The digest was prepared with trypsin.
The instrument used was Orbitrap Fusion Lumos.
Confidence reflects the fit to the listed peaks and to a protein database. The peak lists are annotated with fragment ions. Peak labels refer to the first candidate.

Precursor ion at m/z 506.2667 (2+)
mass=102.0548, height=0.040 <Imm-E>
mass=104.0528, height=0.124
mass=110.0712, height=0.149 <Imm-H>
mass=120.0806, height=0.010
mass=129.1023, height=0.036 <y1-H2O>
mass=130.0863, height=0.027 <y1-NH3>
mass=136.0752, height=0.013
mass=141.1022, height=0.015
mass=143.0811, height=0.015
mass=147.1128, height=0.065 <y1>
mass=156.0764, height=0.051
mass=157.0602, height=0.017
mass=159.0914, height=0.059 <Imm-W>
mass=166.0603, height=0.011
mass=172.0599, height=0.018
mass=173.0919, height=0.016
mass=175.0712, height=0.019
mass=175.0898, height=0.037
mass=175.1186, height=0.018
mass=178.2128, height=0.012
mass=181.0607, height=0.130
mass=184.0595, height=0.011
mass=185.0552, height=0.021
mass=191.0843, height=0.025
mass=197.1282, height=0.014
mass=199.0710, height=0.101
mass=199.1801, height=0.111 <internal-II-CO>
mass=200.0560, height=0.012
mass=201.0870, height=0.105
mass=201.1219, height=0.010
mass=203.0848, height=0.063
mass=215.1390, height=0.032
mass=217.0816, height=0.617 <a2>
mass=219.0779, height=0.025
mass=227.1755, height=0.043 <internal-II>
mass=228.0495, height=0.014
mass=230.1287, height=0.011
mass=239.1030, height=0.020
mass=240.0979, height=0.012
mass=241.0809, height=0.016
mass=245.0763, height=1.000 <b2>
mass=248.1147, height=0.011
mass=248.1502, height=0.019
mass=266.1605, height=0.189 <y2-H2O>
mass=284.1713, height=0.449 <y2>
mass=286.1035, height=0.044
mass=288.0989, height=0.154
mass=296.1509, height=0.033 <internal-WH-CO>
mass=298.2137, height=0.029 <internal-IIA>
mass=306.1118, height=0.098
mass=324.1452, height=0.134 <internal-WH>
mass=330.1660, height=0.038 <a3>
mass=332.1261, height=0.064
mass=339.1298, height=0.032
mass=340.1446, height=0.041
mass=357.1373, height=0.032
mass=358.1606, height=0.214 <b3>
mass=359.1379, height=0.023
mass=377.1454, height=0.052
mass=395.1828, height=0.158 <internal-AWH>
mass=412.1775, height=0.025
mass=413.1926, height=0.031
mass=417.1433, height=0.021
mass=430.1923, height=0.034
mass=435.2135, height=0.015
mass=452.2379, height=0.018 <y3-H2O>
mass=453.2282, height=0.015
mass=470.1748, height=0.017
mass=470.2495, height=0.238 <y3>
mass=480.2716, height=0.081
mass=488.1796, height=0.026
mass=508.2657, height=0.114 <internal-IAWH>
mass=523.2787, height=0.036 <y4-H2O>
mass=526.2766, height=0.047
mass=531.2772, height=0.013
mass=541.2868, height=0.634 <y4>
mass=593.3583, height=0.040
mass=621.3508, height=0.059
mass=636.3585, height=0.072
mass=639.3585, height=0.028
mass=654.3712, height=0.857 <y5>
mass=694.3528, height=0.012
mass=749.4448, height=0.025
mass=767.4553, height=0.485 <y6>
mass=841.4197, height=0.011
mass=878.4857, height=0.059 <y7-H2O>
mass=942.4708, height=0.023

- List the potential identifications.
  DEIIAWHK
Assignment confidence: confident, 99%